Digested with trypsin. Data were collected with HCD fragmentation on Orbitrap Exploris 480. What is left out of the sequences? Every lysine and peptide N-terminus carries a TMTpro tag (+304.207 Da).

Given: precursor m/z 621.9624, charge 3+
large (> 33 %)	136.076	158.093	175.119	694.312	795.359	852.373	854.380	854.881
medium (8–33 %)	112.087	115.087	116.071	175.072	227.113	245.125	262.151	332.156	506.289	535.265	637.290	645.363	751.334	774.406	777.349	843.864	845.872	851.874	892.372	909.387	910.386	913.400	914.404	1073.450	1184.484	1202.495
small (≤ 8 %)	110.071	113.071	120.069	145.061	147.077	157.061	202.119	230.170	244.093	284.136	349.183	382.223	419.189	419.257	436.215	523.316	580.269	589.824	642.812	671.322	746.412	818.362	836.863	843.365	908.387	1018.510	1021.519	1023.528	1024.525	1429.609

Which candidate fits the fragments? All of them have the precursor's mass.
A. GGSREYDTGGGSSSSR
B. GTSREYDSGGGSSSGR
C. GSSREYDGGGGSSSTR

A, i.e. GGSREYDTGGGSSSSR. Number of matched b and y ions: 16 for A, 2 for B and 2 for C.

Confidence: 0.99
Peak assignments: imm(R-NH3) at 112.087, imm(Y) at 136.076, internal-GS at 145.061, internal-SS-CO at 147.077, internal-SS-H2O at 157.061, y1-NH3+ at 158.093, internal-SS at 175.072, y1+ at 175.119, y2-NH3+ at 245.125, y2+ at 262.151, y3-NH3+ at 332.156, y3+ at 349.183, y4-NH3+ at 419.189, b2+ at 419.257, y4+ at 436.215, b3+ at 506.289, b7++ at 535.265, y6+ at 580.269, y7+ at 637.290, b10++ at 642.812, b4-NH3+ at 645.363, b11++ at 671.322, y8+ at 694.312, b5-NH3+ at 774.406, y9-H2O+ at 777.349, y9+ at 795.359, y10-H2O+ at 892.372, y10+ at 910.386, y11+ at 1073.450, y12-H2O+ at 1184.484, y12+ at 1202.495